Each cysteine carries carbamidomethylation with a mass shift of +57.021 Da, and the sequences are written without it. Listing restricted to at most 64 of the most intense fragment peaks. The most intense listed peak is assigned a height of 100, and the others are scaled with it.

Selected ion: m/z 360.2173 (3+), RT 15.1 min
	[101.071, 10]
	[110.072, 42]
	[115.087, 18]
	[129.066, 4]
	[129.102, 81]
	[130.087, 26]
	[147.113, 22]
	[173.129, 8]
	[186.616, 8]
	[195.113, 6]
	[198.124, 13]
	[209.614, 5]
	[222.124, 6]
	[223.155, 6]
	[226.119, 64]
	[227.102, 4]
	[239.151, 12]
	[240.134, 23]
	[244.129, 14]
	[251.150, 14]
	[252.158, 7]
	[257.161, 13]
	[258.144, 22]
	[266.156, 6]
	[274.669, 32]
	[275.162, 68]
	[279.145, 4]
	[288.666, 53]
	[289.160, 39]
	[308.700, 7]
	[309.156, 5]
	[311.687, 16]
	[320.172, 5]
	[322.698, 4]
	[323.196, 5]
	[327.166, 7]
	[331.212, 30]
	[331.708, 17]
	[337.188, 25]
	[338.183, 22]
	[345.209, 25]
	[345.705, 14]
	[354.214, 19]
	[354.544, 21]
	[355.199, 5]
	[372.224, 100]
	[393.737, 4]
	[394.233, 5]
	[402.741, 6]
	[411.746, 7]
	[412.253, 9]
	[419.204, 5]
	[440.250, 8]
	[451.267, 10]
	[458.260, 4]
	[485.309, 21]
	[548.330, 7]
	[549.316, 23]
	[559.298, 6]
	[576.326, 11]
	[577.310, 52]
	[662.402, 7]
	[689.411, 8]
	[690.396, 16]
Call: QKSLHLPQK (0.99)
Theoretical neutral mass: 1077.6295 Da; Precursor error: +0.5 ppm; Explained intensity: 71%; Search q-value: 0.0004; Measured neutral mass: 1077.630 Da
Identified fragments: {"y3": 372.224, "y1-H2O": 129.102, "int. PQ": 226.119, "b5-H2O++": 288.666, "b5-NH3": 577.310, "H immonium": 110.072, "b5-NH3++": 289.160, "y1-NH3": 130.087, "b6-H2O++": 345.209, "b2-NH3": 240.134, "int. SLH": 338.183, "y2-NH3": 258.144, "y1": 147.113, "y4": 485.309, "p-NH3+++": 354.544, "b6++": 354.214, "b6-NH3": 690.396, "y5++": 311.687, "int. LH": 251.150, "b6-H2O++ isotope": 345.705, "b2": 257.161, "int. PQ-CO": 198.124, "b2-H2O": 239.151, "b5-H2O": 576.326, "int. SLHL": 451.267, "a1": 101.071, "y3++": 186.616, "b4-NH3": 440.250, "b6-H2O": 689.411, "y7++": 411.746, "b3-NH3": 327.166, "int. LH-CO": 223.155, "b7++": 402.741, "y3-NH3": 355.199, "int. SLH-H2O": 320.172, "b8-NH3++": 458.260, "b7-H2O++": 393.737}

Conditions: Sample conditions: run type: standard; material: synthetic tryptic peptide pool. Spectra from Orbitrap Fusion ETD, fragmentation method HCD. Sample: chemically synthesised peptides.